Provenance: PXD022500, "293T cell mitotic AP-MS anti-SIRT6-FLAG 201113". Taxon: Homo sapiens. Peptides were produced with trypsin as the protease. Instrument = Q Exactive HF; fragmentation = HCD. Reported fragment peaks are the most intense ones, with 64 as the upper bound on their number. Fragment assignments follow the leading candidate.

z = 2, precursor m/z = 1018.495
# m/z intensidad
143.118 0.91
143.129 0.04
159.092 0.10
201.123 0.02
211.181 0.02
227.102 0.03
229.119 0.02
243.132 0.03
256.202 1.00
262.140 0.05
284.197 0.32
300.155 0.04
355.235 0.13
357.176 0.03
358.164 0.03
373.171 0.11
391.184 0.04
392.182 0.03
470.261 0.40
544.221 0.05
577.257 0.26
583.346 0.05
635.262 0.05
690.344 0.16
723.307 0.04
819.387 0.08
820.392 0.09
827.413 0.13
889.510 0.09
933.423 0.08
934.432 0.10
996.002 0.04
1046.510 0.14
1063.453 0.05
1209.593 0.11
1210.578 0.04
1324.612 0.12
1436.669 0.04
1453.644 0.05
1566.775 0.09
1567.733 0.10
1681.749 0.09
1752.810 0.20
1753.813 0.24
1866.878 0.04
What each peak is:
* 262.140 = y2
* 391.184 = y3
* 577.257 = y4
* 690.344 = y5
* 819.387 = y6
* 933.423 = y7
* 1046.510 = y8
* 1209.593 = y9
* 1324.612 = y10
* 1453.644 = y11
* 1681.749 = y13
* 1752.810 = y14
* 284.197 = b2
* 355.235 = b3
* 470.261 = b4
* 583.346 = b5
* 827.413 = b7
* 373.171 = y3-H2O
* 143.118 = a1
* 256.202 = a2
* 201.123 = internal DL-CO
* 229.119 = internal DL
* 243.132 = internal LE
* 300.155 = internal LAD
* 357.176 = internal LNE
* 392.182 = internal DYL
* 159.092 = imm(W)
* 1753.813 = y14 isotope
Likeliest peptide: [Carbamidomethyl]-ILADLEDYLNELWEDK
Estimated confidence: 0.75
Could also be: n/a